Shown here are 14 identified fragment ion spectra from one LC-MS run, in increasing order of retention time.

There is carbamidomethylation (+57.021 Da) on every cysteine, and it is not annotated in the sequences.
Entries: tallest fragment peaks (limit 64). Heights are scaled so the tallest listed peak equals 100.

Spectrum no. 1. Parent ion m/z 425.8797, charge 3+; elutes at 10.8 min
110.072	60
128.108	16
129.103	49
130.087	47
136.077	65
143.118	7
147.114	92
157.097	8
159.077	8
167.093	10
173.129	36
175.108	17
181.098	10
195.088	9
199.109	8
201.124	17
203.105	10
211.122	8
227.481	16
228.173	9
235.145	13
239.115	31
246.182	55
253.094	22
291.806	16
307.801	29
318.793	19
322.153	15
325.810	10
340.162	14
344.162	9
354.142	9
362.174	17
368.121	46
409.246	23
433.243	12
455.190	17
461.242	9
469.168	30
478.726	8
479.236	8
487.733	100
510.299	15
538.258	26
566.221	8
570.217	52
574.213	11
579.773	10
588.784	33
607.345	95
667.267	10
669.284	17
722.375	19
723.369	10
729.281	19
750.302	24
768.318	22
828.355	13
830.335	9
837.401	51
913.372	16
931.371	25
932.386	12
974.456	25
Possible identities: {"VTTHDDPTYVK": 0.99}
Fragment assignments: 110.072 immonium H, 129.103 y1-H2O, 130.087 y1-NH3, 136.077 immonium Y, 147.114 y1, 173.129 a2, 175.108 TT-CO internal, 181.098 PT-H2O internal, 199.109 PT internal, 201.124 b2, 203.105 TT internal, 211.122 TH-CO internal, 228.173 y2-H2O, 239.115 TH internal, 246.182 y2, 253.094 HD internal, 322.153 TTH-H2O internal, 340.162 TTH internal, 344.162 PTY-H2O internal, 354.142 THD internal, 362.174 PTY internal, 368.121 HDD internal, 409.246 y3, 455.190 TTHD internal, 461.242 PTYV internal, 469.168 THDD internal, 478.726 y8-H2O++, 487.733 y8++, 510.299 y4, 538.258 y9++, 579.773 y10-H2O++, 588.784 y10++, 607.345 y5, 669.284 b6, 722.375 y6, 837.401 y7, 974.456 y8

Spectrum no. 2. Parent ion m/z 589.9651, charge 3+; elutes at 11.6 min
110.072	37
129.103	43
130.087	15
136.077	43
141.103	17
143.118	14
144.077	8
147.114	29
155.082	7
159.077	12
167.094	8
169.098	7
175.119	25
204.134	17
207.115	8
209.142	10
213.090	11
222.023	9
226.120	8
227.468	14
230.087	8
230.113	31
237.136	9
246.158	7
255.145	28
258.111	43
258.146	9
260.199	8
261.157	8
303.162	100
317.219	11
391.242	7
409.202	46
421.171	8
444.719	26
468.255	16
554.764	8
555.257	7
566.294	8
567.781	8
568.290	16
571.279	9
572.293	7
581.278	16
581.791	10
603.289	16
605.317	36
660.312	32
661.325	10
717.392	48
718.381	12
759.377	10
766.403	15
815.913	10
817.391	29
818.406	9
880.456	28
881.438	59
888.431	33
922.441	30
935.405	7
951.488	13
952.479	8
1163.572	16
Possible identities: {"HVRPDPDAYGSQQGLK": 0.99}
Fragment assignments: 110.072 immonium H, 129.103 y1-H2O, 130.087 y1-NH3, 136.077 immonium Y, 147.114 y1, 209.142 a2, 213.090 PD internal, 237.136 b2, 260.199 y2, 303.162 b5++, 317.219 y3, 409.202 b7++, 444.719 b8++, 468.255 VRPD internal, 554.764 b10++, 605.317 b5, 717.392 y7, 815.913 y15++, 817.391 b7, 880.456 y8, 888.431 b8, 951.488 y9, 1163.572 y11

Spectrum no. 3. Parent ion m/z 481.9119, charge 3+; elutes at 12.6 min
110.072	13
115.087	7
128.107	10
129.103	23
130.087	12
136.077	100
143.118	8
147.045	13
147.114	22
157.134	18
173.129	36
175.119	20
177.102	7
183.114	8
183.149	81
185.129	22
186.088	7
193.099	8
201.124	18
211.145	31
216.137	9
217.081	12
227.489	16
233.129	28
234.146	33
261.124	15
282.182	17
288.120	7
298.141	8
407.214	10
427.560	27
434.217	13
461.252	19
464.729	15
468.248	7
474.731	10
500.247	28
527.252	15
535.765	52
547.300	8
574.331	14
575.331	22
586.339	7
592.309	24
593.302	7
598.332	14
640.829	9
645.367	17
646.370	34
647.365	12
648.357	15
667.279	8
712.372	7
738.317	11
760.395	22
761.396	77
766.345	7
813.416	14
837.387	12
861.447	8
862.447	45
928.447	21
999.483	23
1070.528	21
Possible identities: {"YPLAADTNHQVSK": 0.99}
Fragment assignments: 110.072 immonium H, 129.103 y1-H2O, 130.087 y1-NH3, 136.077 immonium Y, 147.114 y1, 216.137 y2-H2O, 233.129 a2, 234.146 y2, 261.124 b2, 282.182 PLA internal, 288.120 ADT internal, 407.214 y7++, 427.560 y12+++, 464.729 y8++, 468.248 PLAAD internal, 500.247 y9++, 527.252 y10-NH3++, 535.765 y10++, 592.309 y11++, 598.332 y5, 640.829 y12++, 712.372 y6, 813.416 y7, 928.447 y8, 999.483 y9, 1070.528 y10

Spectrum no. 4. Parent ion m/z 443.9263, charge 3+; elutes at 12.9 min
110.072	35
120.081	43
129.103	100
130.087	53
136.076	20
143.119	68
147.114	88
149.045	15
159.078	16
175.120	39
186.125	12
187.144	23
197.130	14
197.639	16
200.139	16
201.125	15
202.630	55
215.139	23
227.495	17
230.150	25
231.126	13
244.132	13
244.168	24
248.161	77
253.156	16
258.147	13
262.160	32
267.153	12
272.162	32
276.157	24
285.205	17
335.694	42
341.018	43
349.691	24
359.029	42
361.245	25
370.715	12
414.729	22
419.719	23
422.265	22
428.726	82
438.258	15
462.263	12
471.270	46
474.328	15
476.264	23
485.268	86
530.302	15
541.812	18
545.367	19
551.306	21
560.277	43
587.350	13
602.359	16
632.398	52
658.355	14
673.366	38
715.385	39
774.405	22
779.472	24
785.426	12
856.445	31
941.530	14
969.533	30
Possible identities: {"RKHEFSALLTK": 0.99}
Fragment assignments: 110.072 immonium H, 120.081 immonium F, 129.103 y1-H2O, 130.087 y1-NH3, 147.114 y1, 159.078 SA internal, 187.144 LT-CO internal, 197.130 LT-H2O internal, 202.630 b3-H2O++, 215.139 LT internal, 230.150 y2-H2O, 248.161 y2, 267.153 b4-H2O++, 272.162 SAL internal, 276.157 b4++, 285.205 b2, 349.691 b5++, 361.245 y3, 419.719 b7-H2O++, 422.265 b3, 428.726 b7++, 438.258 prec-NH3+++, 474.328 y4, 476.264 b8-H2O++, 485.268 b8++, 541.812 b9++, 545.367 y5, 551.306 b4, 632.398 y6, 779.472 y7, 856.445 b7, 941.530 a8, 969.533 b8

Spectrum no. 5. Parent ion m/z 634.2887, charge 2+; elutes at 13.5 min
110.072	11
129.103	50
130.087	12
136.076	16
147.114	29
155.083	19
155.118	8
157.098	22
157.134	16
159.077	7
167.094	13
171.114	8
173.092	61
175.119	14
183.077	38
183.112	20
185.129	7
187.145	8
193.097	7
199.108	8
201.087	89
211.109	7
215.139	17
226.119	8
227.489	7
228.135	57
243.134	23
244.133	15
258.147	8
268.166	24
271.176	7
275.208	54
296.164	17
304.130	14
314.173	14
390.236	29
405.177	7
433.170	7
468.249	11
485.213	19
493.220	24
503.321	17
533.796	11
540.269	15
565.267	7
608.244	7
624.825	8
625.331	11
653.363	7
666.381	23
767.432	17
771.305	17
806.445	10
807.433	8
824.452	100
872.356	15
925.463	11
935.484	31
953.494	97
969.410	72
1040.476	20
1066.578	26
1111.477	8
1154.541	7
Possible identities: {"GVAAPTYDGTCR": 0.99}
Fragment assignments: 129.103 a2, 136.076 immonium Y, 157.098 b2, 175.119 y1, 228.135 b3, 485.213 y8++, 493.220 y4, 608.244 y5, 771.305 y6, 872.356 y7, 969.410 y8, 1111.477 y10
Probable second peptide in the scan: EAIEGTYIDKK, 2+, precursor 633.83. Ions: 147.114 y1, 201.087 b2, 275.208 y2, 314.173 b3, 390.236 y3, 503.321 y4, 666.381 y5, 767.432 y6, 824.452 y7, 953.494 y8, 1066.578 y9

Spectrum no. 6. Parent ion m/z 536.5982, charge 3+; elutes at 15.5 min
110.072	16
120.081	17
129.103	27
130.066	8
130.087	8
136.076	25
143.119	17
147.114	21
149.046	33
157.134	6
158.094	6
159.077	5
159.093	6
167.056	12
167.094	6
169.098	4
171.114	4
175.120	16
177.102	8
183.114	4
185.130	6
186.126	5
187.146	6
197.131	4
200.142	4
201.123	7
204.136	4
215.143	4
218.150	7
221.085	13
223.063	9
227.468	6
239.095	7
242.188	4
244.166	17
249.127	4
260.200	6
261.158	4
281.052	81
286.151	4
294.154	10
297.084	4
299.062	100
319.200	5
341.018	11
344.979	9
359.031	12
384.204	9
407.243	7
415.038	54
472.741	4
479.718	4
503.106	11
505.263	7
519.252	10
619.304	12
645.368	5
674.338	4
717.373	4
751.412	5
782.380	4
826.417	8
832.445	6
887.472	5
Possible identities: {"FVHLGTGNYNDATAK": 0.99}
Fragment assignments: 110.072 immonium H, 120.081 immonium F, 129.103 y1-H2O, 130.087 y1-NH3, 136.076 immonium Y, 147.114 y1, 201.123 y2-NH3, 218.150 y2, 319.200 y3, 384.204 b3, 505.263 y5, 619.304 y6, 782.380 y7, 826.417 b8

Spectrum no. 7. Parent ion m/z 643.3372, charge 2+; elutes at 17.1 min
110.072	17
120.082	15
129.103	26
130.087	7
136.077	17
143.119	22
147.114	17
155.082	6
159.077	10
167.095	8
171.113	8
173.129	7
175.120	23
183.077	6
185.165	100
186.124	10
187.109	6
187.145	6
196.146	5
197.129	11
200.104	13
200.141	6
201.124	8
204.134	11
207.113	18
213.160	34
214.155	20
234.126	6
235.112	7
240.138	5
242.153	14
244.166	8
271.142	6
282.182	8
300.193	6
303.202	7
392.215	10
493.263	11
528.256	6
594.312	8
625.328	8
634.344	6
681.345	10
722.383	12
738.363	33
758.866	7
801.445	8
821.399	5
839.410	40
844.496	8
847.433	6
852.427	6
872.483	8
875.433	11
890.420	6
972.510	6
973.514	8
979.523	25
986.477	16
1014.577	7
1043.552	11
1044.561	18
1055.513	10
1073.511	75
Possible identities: {"VISFTGSTTTGSK": 0.98}
Fragment assignments: 120.082 immonium F, 129.103 y1-H2O, 130.087 y1-NH3, 147.114 y1, 159.077 TG internal, 173.129 IS-CO internal, 185.165 a2, 201.124 IS internal, 213.160 b2, 282.182 b3-H2O, 300.193 b3, 392.215 y4, 493.263 y5, 528.256 y11-H2O++, 594.312 y6, 681.345 y7, 738.363 y8, 821.399 y9-H2O, 839.410 y9, 986.477 y10, 1055.513 y11-H2O, 1073.511 y11

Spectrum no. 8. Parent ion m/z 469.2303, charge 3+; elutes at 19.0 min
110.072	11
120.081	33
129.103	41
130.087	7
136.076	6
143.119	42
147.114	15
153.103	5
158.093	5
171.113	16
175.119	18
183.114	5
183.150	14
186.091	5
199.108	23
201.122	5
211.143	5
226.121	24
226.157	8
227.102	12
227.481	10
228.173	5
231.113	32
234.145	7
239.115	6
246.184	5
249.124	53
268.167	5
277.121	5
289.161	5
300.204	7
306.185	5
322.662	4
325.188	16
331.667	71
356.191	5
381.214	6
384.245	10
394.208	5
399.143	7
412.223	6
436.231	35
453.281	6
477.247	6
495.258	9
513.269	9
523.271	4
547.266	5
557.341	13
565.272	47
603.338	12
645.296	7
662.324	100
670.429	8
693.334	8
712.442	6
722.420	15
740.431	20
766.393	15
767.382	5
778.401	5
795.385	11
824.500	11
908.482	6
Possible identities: {"VCTHIADLDFSK": 0.99}
Fragment assignments: 110.072 immonium H, 120.081 immonium F, 129.103 y1-H2O, 130.087 y1-NH3, 147.114 y1, 234.145 y2, 381.214 y3, 523.271 y9++, 565.272 y10-NH3++, 645.296 y11-NH3++, 795.385 y7, 908.482 y8

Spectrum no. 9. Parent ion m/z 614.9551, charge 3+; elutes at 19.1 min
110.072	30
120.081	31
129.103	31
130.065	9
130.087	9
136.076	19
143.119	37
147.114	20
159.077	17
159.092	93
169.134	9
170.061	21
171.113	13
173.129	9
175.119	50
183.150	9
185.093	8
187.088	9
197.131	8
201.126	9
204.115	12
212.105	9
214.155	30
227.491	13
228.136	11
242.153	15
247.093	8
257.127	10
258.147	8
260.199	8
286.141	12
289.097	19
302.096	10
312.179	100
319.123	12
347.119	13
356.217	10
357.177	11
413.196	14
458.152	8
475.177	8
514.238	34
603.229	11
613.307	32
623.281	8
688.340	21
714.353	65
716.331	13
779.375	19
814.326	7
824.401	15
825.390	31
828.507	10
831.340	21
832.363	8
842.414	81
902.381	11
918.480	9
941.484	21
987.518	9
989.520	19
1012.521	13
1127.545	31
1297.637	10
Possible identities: {"WCGAAGIDAVQTVSDHR": 0.99}
Fragment assignments: 110.072 immonium H, 143.119 GI-CO internal, 159.092 immonium W, 171.113 GI internal, 173.129 TV-CO internal, 175.119 y1, 201.126 TV internal, 228.136 VQ internal, 242.153 AGI internal, 257.127 GAAG internal, 286.141 GID internal, 289.097 CGA internal, 312.179 y2, 319.123 a2, 347.119 b2, 357.177 AGID internal, 413.196 y7-NH3++, 475.177 b4, 514.238 y4, 603.229 b6, 613.307 y5, 714.353 y6, 824.401 y7-H2O, 825.390 y7-NH3, 831.340 b8, 842.414 y7, 902.381 b9, 941.484 y8, 1012.521 y9, 1127.545 y10, 1297.637 y12

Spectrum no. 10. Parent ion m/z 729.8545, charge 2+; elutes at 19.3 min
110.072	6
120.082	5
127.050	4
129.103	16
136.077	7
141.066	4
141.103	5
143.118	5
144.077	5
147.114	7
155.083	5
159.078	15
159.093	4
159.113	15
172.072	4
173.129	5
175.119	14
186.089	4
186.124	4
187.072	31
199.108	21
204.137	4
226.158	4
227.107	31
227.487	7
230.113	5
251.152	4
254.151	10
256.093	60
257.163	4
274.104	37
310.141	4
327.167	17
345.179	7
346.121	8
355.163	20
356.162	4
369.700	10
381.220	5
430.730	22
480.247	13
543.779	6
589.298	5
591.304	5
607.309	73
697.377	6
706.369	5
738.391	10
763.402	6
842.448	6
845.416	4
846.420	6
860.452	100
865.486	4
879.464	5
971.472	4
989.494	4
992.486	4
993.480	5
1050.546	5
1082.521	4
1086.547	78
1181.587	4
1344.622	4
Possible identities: {"GESVPEPGVPESFK": 0.99}
Fragment assignments: 120.082 immonium F, 129.103 y1-H2O, 147.114 y1, 155.083 PG internal, 159.078 a2, 187.072 b2, 254.151 PGV internal, 256.093 b3-H2O, 274.104 b3, 355.163 b4-H2O, 430.730 y8++, 480.247 PEPGV internal, 543.779 y10++, 589.298 y5-H2O, 607.309 y5, 763.402 y7, 842.448 y8-H2O, 860.452 y8, 989.494 y9, 1086.547 y10

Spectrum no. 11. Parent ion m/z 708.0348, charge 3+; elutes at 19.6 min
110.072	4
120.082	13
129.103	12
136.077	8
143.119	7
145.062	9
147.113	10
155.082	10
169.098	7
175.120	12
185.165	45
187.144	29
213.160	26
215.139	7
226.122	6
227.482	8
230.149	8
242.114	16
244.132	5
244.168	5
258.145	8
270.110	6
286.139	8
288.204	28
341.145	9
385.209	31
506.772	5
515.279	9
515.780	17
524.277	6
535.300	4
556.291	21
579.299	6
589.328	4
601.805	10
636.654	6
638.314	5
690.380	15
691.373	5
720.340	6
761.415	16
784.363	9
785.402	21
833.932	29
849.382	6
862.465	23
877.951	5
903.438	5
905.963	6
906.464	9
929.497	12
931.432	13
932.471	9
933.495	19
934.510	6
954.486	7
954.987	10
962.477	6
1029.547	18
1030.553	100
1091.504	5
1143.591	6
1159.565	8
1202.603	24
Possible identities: {"TIPGSPPDLTNPPKGDAFAAR": 0.90}
Fragment assignments: 120.082 immonium F, 175.120 y1, 187.144 a2, 215.139 b2, 242.114 PGS internal, 515.279 y10++, 535.300 y5, 638.314 PPDLTN internal, 785.402 y15++, 833.932 y16++, 905.963 y18++, 906.464 y18++ isotope, 954.486 y19++, 954.987 y19++ isotope, 1029.547 y10, 1143.591 y11

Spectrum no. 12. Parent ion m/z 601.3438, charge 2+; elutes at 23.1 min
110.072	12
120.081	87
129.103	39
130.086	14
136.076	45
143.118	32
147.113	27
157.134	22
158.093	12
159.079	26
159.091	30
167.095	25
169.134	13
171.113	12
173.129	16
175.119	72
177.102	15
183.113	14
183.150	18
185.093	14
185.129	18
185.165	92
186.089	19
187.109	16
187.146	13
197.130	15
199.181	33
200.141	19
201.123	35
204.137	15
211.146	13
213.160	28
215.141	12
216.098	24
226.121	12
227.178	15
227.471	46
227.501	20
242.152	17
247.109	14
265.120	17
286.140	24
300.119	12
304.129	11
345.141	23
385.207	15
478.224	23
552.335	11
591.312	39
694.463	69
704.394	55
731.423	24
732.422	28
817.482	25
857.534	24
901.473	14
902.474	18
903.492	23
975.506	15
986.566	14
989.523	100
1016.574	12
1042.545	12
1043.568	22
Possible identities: {"VLGDIIISTDR": 0.99}
Fragment assignments: 158.093 y1-NH3, 175.119 y1, 185.165 a2, 213.160 b2, 286.140 LGD internal, 385.207 b4, 478.224 y4, 591.312 y5, 704.394 y6, 817.482 y7, 989.523 y9

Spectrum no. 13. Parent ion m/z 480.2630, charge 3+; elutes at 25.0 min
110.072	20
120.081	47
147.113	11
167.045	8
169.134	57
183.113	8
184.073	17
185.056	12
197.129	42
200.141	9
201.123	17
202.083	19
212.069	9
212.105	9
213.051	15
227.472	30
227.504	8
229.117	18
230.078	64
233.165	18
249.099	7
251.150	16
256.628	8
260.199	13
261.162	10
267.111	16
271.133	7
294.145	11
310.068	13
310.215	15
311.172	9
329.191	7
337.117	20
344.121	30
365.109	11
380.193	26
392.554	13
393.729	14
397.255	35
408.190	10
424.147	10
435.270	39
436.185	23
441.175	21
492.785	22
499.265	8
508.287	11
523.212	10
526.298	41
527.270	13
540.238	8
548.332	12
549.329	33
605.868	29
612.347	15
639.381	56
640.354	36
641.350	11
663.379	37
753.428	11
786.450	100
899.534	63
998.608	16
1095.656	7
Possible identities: {"NDNPVIFLEHLK": 0.99}
Fragment assignments: 110.072 immonium H, 120.081 immonium F, 147.113 y1, 169.134 PV-CO internal, 197.129 PV internal, 202.083 a2, 212.069 b2-H2O, 212.105 NP internal, 213.051 b2-NH3, 230.078 b2, 233.165 IF-CO internal, 249.099 EH-H2O internal, 251.150 HL internal, 260.199 y2, 261.162 IF internal, 267.111 EH internal, 311.172 NPV internal, 344.121 b3, 380.193 LEH internal, 393.729 y6++, 397.255 y3, 424.147 b4-NH3, 441.175 b4, 508.287 y4-H2O, 523.212 b5-NH3, 526.298 y4, 540.238 b5, 548.332 y9++, 639.381 y5, 786.450 y6, 899.534 y7, 998.608 y8, 1095.656 y9

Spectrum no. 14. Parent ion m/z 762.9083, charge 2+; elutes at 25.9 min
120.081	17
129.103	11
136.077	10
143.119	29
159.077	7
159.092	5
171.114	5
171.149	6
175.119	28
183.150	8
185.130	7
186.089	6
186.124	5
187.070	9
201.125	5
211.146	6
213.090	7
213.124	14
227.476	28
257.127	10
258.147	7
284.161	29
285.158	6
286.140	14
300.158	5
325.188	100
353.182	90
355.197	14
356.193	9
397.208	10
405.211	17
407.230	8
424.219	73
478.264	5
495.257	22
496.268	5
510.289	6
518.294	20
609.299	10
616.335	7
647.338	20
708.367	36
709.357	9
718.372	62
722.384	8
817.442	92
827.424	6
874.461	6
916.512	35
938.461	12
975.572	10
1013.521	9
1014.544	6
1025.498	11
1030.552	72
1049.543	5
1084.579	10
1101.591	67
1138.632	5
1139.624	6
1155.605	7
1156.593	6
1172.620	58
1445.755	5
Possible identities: {"(pyro)-QAGIAANVVAEITER": 0.99}
Fragment assignments: 143.119 GI-CO internal, 171.114 GI internal, 175.119 y1, 185.130 IA internal, 186.089 AN internal, 257.127 AAN internal, 285.158 ANV internal, 300.158 VAE internal, 325.188 a4, 353.182 b4, 356.193 AANV internal, 405.211 y3, 424.219 b5, 495.257 b6, 518.294 y4, 609.299 b7, 647.338 y5, 708.367 b8, 718.372 y6, 817.442 y7, 916.512 y8, 1013.521 y9-NH3, 1030.552 y9, 1101.591 y10, 1155.605 y11-NH3, 1172.620 y11

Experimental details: Proteins were proteolysed with trypsin. Instrument: Q Exactive HF (fragmentation by HCD).